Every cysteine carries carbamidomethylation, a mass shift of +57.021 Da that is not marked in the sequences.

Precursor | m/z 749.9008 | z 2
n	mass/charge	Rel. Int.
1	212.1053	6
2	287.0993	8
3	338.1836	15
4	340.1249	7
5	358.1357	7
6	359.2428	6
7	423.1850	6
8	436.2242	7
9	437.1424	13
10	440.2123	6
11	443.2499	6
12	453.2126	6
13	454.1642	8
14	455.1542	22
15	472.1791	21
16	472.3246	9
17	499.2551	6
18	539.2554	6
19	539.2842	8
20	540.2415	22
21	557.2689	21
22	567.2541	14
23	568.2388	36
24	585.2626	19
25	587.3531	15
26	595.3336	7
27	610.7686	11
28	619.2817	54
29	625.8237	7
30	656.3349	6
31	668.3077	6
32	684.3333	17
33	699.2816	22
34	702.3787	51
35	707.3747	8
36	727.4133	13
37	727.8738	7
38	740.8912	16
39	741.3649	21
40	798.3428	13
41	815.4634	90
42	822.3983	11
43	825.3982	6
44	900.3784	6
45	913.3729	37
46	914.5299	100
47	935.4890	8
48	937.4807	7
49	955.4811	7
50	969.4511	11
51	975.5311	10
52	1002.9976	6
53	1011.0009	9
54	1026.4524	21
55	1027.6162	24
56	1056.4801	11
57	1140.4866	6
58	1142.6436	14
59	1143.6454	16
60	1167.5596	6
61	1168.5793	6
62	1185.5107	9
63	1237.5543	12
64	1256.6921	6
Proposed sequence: GGAGNDIVIDDIALR, probability 99%
PTMs: none
Formula: C63H107N19O23
Theoretical neutral mass: 1497.7787 Da
Precursor error: +5.6 ppm
Intensity explained: 53%
Bonds covered: 9 of 14
Precursor neutral mass: 1497.787 Da
Interpreted peaks: 287.0993: int. GND; 340.1249: b5-NH3; 358.1357: int. AGND; 359.2428: y3; 454.1642: b6-H2O; 455.1542: b6-NH3; 472.1791: b6; 472.3246: y4; 557.2689: a7; 567.2541: b7-H2O; 568.2388: b7-NH3; 585.2626: b7; 587.3531: y5; 656.3349: a8; 684.3333: b8; 702.3787: y6; 740.8912: p-H2O++; 815.4634: y7; 914.5299: y8; 1027.6162: y9; 1142.6436: y10; 1143.6454: y10 M+1; 1256.6921: y11

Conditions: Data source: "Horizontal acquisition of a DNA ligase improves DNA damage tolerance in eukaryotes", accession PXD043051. Sample: Adineta vaga. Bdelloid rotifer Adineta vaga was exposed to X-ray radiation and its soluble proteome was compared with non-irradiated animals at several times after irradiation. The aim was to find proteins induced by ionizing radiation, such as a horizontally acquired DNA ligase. The sample: material: whole animal soluble protein extract. For digestion, trypsin was used. The instrument used was timsTOF Pro.